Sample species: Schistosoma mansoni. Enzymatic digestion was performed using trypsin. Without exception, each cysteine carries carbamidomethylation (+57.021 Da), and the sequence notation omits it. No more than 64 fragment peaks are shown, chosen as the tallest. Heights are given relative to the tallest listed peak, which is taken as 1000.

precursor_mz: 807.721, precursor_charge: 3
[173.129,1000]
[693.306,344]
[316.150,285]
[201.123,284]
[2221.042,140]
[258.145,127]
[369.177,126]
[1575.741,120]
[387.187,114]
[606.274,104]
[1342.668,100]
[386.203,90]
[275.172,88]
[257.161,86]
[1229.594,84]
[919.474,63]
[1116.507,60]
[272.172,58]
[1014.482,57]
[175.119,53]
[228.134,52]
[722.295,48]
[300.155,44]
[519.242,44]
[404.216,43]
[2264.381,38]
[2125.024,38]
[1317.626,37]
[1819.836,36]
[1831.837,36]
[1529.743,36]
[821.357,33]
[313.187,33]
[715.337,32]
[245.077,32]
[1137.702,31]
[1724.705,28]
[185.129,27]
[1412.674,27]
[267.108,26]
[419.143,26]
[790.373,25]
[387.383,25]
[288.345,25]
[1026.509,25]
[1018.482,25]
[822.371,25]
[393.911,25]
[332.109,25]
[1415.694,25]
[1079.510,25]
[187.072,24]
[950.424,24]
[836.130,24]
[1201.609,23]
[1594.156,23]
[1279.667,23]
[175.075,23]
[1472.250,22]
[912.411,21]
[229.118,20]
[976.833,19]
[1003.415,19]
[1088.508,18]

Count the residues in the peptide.
21 amino acid residues.

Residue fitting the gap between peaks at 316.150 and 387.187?
A gap of 71.037 fits alanine (A), residue mass 71.037.

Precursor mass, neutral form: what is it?
Taking the proton mass 1.00728 off the m/z and then multiplying by 3 gives 2420.141 Da.

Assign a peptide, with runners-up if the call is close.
{"SIDALNIDRTDQCLLSSDEQK": "99%"}

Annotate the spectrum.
{"173.129": "a_2", "185.129": "int AL", "187.072": "int DA", "201.123": "b_2", "228.134": "int LN", "229.118": "int ID", "245.077": "int DE", "257.161": "y_2-18", "258.145": "y_2-17", "275.172": "y_2", "300.155": "int IDA", "316.150": "b_3", "332.109": "int SDE", "369.177": "b_4-18", "386.203": "y_3-18", "387.187": "b_4", "404.216": "y_3", "419.143": "int SSDE", "519.242": "y_4", "606.274": "y_5", "693.306": "y_6", "790.373": "y_13^2", "919.474": "y_8", "1079.510": "y_9", "1342.668": "b_12", "2221.042": "y_19"}